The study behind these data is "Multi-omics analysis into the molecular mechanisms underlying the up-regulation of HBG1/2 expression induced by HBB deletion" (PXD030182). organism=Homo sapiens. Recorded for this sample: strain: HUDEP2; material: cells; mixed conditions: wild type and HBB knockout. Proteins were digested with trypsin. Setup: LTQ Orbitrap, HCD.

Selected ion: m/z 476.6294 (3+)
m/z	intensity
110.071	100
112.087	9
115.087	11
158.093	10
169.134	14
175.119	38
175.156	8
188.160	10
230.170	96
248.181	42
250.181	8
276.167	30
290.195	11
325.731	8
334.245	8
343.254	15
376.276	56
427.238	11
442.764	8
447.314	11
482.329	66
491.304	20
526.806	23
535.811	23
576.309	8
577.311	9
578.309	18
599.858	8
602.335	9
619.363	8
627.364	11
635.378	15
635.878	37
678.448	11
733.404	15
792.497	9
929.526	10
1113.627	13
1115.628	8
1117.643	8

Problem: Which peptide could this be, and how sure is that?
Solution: (+229.16)-LRPVNQN(+0.98)K(+229.16)
Certainty: 99%

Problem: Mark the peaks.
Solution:
* 376.276 = y1 +K(+229.16)
* 491.304 = y2 +N(+0.98)
* 619.363 = y3 +Q
* 733.404 = y4 +N
* 929.526 = y6 +PV
* 343.254 = b1 +(+229.16)-L
* 250.181 = b2(2+) +R
* 526.806 = b7(2+)
* 602.335 = y3-NH3
* 482.329 = b2-NH3
* 290.195 = b3-NH3(2+)
* 678.448 = b4-NH3
* 792.497 = b5-NH3
* 112.087 = imm(R-NH3)
* 230.170 = intact tag

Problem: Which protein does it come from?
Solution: RNA-binding protein FXR1 (FXR1, P51114), residues 112 to 119.

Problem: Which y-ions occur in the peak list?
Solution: y1, y2, y3, y4 and y6.

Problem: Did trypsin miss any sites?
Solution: There are none.

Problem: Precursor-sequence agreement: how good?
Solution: Using the theoretical m/z of 476.6293, one obtains an error of +0.1 ppm.